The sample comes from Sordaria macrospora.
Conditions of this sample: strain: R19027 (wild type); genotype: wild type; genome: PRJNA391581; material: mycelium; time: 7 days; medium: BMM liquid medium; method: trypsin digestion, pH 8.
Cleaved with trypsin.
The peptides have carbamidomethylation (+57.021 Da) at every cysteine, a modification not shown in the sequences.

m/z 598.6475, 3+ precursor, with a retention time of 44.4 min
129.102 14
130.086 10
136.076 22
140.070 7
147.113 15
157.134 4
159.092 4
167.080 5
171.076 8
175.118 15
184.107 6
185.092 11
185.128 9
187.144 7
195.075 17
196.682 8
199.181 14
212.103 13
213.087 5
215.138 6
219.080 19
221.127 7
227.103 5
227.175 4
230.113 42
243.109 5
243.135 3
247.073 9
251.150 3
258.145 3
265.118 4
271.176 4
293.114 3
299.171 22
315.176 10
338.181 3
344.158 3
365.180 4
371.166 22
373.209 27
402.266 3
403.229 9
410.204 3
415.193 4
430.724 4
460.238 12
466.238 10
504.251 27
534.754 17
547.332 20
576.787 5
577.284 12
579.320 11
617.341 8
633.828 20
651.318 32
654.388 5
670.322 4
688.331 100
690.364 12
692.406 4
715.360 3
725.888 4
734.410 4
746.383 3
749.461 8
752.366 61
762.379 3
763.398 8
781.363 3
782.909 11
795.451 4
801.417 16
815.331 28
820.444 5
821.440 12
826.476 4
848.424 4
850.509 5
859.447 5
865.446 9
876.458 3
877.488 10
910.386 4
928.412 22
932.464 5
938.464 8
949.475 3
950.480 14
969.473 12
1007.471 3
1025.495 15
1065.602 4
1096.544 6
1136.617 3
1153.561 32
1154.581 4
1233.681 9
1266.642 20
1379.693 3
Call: TQNALLGASHLPMSPEK, probability 99%
Calculated monoisotopic mass: 1792.9142 Da
Mass error: +3.6 ppm
Share of listed intensity explained: 42%
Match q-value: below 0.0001
Observed mass: 1792.921 Da
Stretches of unproven order: T1-Q2, P12-M13, P15-E16
Labelled peaks: 147.11 is y1+; 373.21 is y3+; 460.24 is y4+; 688.33 is y6+; 801.42 is y7+; 938.46 is y8+; 1025.50 is y9+; 1096.54 is y10+; 1153.56 is y11+; 577.28 is y11++; 1266.64 is y12+; 633.83 is y12++; 690.36 is y13++; 725.89 is y14++; 782.91 is y15++; 230.11 is b2+; 344.16 is b3+; 415.19 is b4+; 129.10 is y1-H2O+; 130.09 is y1-NH3+; 258.15 is y2-H2O+; 670.32 is y6-H2O+; 504.25 is y9-H2O++; 212.10 is b2-H2O+; 213.09 is b2-NH3+; 299.17 is NAL internal; 338.18 is SHL internal
Apparently also in the isolation window: YEGHNVDILTFNQSR (3+, m/z 598.29): 175.12 is y1+; 293.11 is b2+; 651.32 is y5+; 752.37 is y6+; 815.33 is b7+; 865.45 is y7+; 928.41 is b8+